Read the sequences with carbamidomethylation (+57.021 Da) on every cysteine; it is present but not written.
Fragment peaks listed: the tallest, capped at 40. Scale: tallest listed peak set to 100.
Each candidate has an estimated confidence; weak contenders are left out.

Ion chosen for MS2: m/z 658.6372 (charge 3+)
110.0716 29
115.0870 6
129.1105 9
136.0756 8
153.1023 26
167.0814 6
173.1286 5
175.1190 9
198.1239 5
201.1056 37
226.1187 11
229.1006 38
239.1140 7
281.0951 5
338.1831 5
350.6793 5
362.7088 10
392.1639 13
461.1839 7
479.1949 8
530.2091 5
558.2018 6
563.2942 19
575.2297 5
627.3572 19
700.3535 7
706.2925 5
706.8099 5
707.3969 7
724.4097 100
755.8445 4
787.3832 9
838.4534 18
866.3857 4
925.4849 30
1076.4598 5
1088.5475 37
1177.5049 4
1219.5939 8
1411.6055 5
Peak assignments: 175.1190 y1, 700.3535 y6, 350.6793 y6²⁺, 787.3832 y7, 1076.4598 y9, 1177.5049 y10, 755.8445 y13²⁺, 226.1187 b2, 563.2942 b5, 1411.6055 b12, 866.3857 y15-NH3²⁺, 198.1239 a2, 338.1831 internal HTV, 110.0716 H immonium
Putative IDs:
1. PQHTVSFTCESHGFSPR [0.99]
Chemical formula: C85H124N26O27S
Precursor mass error: +2.4 ppm
Explained intensity: 22%
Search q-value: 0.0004
Precursor neutral mass: 1972.890 Da

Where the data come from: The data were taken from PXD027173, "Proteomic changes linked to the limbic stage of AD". Sample organism: Homo sapiens. Sample details: material: brain tissue, entorhinal cortex; clinical group: Alzheimer's disease (Braak stage III-IV); extract: NAS-d3 chemical acetylation, unenriched peptides (global proteome and acetylome). Proteins were digested with trypsin. The measurements used Q Exactive HF as the mass spectrometer and HCD for fragmentation.